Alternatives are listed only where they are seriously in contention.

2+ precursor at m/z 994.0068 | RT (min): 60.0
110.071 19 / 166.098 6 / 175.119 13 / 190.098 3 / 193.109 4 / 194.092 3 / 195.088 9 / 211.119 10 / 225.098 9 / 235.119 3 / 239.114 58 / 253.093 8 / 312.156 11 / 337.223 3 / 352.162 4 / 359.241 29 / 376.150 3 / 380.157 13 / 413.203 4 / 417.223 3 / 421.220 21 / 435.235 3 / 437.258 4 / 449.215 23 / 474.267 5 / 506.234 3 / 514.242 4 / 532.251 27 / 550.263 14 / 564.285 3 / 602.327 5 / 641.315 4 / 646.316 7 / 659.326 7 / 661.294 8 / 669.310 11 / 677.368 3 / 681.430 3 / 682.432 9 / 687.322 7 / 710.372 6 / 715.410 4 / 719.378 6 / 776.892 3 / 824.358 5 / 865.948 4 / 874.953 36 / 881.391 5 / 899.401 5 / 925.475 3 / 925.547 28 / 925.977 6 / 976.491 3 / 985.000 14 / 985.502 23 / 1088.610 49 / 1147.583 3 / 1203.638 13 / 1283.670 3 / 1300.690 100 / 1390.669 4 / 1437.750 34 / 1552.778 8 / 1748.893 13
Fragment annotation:
175.12	y1
359.24	y3
474.27	y4
602.33	y5
715.41	y6
925.55	y8
1088.61	y9
1203.64	y10
1300.69	y11
1437.75	y12
719.38	y12²⁺
1552.78	y13
776.89	y13²⁺
1748.89	y15
874.95	y15²⁺
925.48	y16²⁺
239.11	b2
435.24	b4
550.26	b5
687.32	b6
899.40	b8
1283.67	y11-NH3
710.37	y12-H2O²⁺
865.95	y15-H2O²⁺
417.22	b4-H2O
532.25	b5-H2O
669.31	b6-H2O
881.39	b8-H2O
211.12	a2
659.33	a6
985.00	prec-H2O²⁺
225.10	int. DH-CO
235.12	int. HP
253.09	int. DH
312.16	int. PVD
352.16	int. VDH
376.15	int. PDY
413.20	int. TPVD
449.22	int. PVDH
661.29	int. PVDHPD
110.07	immonium H
925.98	y16²⁺ iso1
985.50	prec-H2O²⁺ iso1
Call: HTPVDHPDYPLLQDALR, probability 99%
Theoretical neutral mass: 1985.9959 Da | Share of listed intensity explained: 85% | Order not fixed by the main ion series: P3-V4, P10-L11, A15-L16

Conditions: Organism: Homo sapiens. The sample: clinical group: histologically normal; time: adult; material: frontal cortex; extract: basic reversed-phase peptide fractionation; method: basic reversed-phase fractionation, LTQ Orbitrap Elite; fraction: 09. The digestion used trypsin. Fragmentation = HCD.